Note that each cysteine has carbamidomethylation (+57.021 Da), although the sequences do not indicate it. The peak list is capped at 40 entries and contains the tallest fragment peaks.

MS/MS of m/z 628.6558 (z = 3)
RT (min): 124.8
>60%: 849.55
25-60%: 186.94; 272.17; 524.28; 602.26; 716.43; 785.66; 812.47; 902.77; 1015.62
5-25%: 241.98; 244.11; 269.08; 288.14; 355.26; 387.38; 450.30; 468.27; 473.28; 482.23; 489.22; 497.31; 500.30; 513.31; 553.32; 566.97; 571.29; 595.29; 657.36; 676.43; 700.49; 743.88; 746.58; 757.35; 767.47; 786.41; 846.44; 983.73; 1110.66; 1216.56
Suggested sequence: SVGAGN[Deamidated]GCAAPELKPWLR
Conf.: 0.60
Not ruled out: none close
Precursor neutral mass: 1882.946 Da
Interpreted peaks:
  849.55 y16++
  812.47 y6
  186.94 b2
  524.28 y14+++
  785.66 y14++
  757.35 y13++ or b9-H2O
  288.14 y2
  846.44 b17-H2O++ or b10
  657.36 b14++
  244.11 b3
  571.29 y4
  553.32 y4-H2O
  566.97 y16+++

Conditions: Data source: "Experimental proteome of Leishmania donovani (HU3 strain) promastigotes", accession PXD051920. Organism of origin: Leishmania donovani. Sample details: strain: HU3; material: promastigote cells; time: mid-logarithmic growth phase; medium: RPMI with 10% fetal bovine serum and hemin. The protease used was trypsin. Instrument for these spectra: LTQ Orbitrap Velos. Fragment tolerance: 0.5 m/z.